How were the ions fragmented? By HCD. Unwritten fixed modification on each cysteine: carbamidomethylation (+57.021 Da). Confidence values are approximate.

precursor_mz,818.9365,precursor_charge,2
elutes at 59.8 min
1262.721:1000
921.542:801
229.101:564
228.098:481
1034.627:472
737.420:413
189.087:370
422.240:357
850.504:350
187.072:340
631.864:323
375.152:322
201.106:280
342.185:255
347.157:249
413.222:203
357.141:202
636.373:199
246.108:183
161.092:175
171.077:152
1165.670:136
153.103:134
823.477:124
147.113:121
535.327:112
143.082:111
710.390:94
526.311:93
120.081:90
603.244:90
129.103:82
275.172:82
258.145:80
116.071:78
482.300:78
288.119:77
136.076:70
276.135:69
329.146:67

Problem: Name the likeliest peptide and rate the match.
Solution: STGEPMIALTTIFQK
Match confidence: firm, 99%
Not ruled out: -

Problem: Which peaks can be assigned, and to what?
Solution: 1262.721 = y11; 921.542 = y8; 229.101 = int. PM; 228.098 = b3-H2O; 1034.627 = y9; 737.420 = y6; 189.087 = b2; 422.240 = y3; 850.504 = y7; 187.072 = int. GE; 631.864 = y11++; 375.152 = b4; 201.106 = int. PM-CO; 342.185 = int. PMI; 347.157 = a4; 413.222 = int. PMIA; 357.141 = b4-H2O; 636.373 = y5; 246.108 = b3; 161.092 = a2; 171.077 = b2-H2O; 1165.670 = y10; 147.113 = y1; 535.327 = y4; 120.081 = Imm-F; 603.244 = b6; 129.103 = y1-H2O; 275.172 = y2; 258.145 = y2-NH3; 288.119 = int. TGE; 276.135 = int. FQ

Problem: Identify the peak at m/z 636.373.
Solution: The peak at m/z 636.373 belongs to y5, i.e. the last 5 residues (TIFQK), charge 1+.

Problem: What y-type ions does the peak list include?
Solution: y1, y2, y3, y4, y5, y6, y7, y8, y9, y10 and y11.

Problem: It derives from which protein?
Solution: Vacuolar protein sorting-associated protein 53 homolog (VPS53, Q5VIR6), residues 489 to 503.

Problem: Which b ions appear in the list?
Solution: b2, b3, b4 and b6.